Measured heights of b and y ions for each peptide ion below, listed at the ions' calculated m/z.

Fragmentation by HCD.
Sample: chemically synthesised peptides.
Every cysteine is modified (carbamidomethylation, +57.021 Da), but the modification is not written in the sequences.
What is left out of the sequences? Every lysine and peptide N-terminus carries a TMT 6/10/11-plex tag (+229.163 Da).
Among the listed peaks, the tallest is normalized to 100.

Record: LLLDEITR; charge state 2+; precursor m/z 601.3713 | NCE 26
175.119, 30 = y1
276.167, 2 = y2
343.254, 25 = b1
389.251, 28 = y3
456.338, 12 = b2
518.293, 100 = y4
569.422, 7 = b3
633.320, 6 = y5
684.449, 73 = b4
746.404, 7 = y6
813.492, 21 = b5
859.488, 14 = y7
926.576, 12 = b6
1027.624, 10 = b7

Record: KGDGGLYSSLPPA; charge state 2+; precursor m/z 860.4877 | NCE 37
187.108, 93 = y2
284.160, 100 = y3
493.805, 21 = b6++
575.337, 22 = b7++
587.428, 10 = b1
618.853, 18 = b8++
644.450, 1 = b2
662.369, 12 = b9++
718.911, 1 = b10++
759.477, 17 = b3
816.498, 2 = b4
873.519, 6 = b5
986.604, 7 = b6
1149.667, 5 = b7
1236.699, 4 = b8
1323.731, 5 = b9

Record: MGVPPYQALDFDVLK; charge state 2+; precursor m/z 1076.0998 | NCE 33
361.211, 10 = b1
376.276, 20 = y1
418.232, 34 = b2
517.301, 100 = b3
588.428, 17 = y3
614.353, 3 = b4
703.455, 4 = y4
769.427, 1 = y11++
817.953, 47 = y12++
850.524, 10 = y5
874.469, 2 = b6
965.551, 4 = y6
1002.528, 2 = b7
1073.565, 1 = b8
1078.635, 3 = y7
1149.672, 4 = y8
1277.730, 1 = y9
1301.676, 2 = b10
1537.846, 2 = y11
1563.771, 1 = b12
1634.899, 7 = y12

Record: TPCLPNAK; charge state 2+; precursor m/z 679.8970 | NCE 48
329.708, 4 = y4++
331.218, 100 = b1
376.276, 52 = y1
447.313, 42 = y2
561.356, 20 = y3
588.301, 38 = b3
658.409, 92 = y4
701.385, 7 = b4
771.493, 8 = y5
912.481, 1 = b6
931.523, 3 = y6
1028.576, 5 = y7

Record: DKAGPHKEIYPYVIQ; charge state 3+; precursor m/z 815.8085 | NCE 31
147.076, 50 = y1
260.160, 40 = y2
345.197, 7 = b1
415.760, 2 = b4++
532.816, 5 = b6++
619.345, 10 = y5
702.455, 2 = b2
711.445, 10 = b7++
775.967, 36 = b8++
782.408, 2 = y6
832.509, 60 = b9++
914.040, 100 = b10++
962.567, 10 = b11++
1044.098, 60 = b12++
1093.632, 50 = b13++
1150.175, 14 = b14++

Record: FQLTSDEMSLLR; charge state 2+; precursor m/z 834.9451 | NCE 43
175.119, 100 = y1
288.203, 10 = y2
377.239, 72 = b1
488.319, 11 = y4
505.297, 74 = b2
618.381, 33 = b3
619.360, 33 = y5
719.429, 25 = b4
748.402, 83 = y6
921.488, 57 = b6
1050.531, 40 = b7
1051.509, 24 = y9
1164.593, 14 = y10
1181.571, 13 = b8
1268.603, 13 = b9

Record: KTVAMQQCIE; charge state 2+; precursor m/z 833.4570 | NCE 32
148.060, 2 = y1
261.145, 7 = y2
421.175, 10 = y3
495.315, 12 = b5++
549.234, 3 = y4
559.344, 37 = b6++
587.428, 9 = b1
623.373, 62 = b7++
677.292, 1 = y5
688.476, 6 = b2
703.388, 100 = b8++
759.930, 28 = b9++
787.544, 10 = b3
858.581, 17 = b4
989.622, 13 = b5
1117.680, 12 = b6
1245.739, 8 = b7
1405.770, 1 = b8

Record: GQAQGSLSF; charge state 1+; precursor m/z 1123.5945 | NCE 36
166.086, 1 = y1
253.118, 3 = y2
287.192, 36 = b1
415.250, 100 = b2
486.287, 64 = b3
614.346, 70 = b4
671.367, 48 = b5
758.399, 68 = b6
871.484, 18 = b7
958.516, 12 = b8